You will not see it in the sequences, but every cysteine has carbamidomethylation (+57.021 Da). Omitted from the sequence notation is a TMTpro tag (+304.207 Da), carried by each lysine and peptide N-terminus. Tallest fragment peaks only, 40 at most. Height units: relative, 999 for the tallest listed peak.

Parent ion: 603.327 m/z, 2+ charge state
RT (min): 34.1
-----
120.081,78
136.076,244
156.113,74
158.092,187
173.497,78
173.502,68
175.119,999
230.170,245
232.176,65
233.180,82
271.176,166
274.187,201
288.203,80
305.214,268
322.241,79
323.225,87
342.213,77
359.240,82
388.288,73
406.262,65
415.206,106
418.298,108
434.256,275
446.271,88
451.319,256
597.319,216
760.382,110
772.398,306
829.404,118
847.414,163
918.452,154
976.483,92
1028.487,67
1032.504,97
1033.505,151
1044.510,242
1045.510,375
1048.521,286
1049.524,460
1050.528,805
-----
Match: EYYSALR
ID confidence: very strong
PTMs: only the fixed ones | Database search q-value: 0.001 | Neutral mass: 1204.639 Da | Order taken from the database: none
Assignments: {"175.119": "y1", "772.398": "y6", "434.256": "b1", "305.214": "intact tag", "136.076": "imm(Y)", "597.319": "b2", "158.092": "y1-NH3", "271.176": "y2-NH3", "847.414": "b4", "918.452": "b5", "829.404": "b4-H2O", "760.382": "b3", "446.271": "y4", "359.240": "y3", "288.203": "y2", "342.213": "y3-NH3", "406.262": "a1"}

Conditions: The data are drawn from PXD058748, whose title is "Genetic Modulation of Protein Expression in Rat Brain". Sampled organism(s): Rattus norvegicus. Sample details: material: whole brain. Cleavage enzyme: trypsin. Instrument and fragmentation method: Orbitrap Fusion, HCD.